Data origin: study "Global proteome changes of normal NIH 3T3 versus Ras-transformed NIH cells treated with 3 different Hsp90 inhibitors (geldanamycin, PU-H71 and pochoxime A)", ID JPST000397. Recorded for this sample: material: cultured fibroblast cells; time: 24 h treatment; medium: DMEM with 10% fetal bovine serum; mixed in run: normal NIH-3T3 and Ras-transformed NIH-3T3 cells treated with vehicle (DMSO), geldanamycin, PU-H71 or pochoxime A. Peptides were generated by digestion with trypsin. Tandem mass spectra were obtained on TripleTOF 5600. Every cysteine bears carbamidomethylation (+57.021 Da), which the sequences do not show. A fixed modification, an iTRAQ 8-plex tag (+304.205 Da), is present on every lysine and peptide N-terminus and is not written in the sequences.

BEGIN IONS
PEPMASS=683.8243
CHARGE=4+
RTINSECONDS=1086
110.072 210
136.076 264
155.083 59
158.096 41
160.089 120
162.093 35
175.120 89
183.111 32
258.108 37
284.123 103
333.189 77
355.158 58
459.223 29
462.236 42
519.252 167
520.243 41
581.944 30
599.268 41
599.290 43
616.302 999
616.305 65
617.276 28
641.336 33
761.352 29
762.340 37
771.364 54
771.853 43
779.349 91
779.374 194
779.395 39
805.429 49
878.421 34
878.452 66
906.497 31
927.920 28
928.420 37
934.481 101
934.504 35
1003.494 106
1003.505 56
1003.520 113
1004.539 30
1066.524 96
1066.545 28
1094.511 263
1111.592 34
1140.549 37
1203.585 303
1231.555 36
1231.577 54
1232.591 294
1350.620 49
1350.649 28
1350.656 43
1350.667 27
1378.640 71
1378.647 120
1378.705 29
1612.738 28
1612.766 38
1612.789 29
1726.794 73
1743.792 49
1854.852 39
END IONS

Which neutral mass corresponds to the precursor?
Using (m/z − 1.00728) × 4, the mass is 2731.268 Da.

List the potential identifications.
#1 TRENECHFYAGGQVYPGEASR [secure, 99%]

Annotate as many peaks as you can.
110.072: imm. H
136.076: imm. Y
155.083: internal-PG
175.120: y1
258.108: internal-GEA
284.123: internal-PGE
333.189: y3
462.236: y4
519.252: y5
599.268: y6-NH3
616.302: b7^2+
616.305: y6
761.352: y7-H2O
762.340: y7-NH3
771.364: b9^2+
779.374: y7
878.452: y8
906.497: a5
927.920: b13^2+
928.420: b13^2+ 13C
934.481: b5
1066.524: a6
1094.511: b6
1203.585: a7
1231.577: b7
1350.656: a8
1378.647: b8
1612.738: b10
1726.794: b12
1854.852: b13

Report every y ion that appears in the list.
y1, y3, y4, y5, y6, y7 and y8.

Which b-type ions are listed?
b5, b6, b7, b8, b9, b10, b12 and b13.

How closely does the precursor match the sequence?
Computed m/z 683.8252, giving -1.3 ppm error.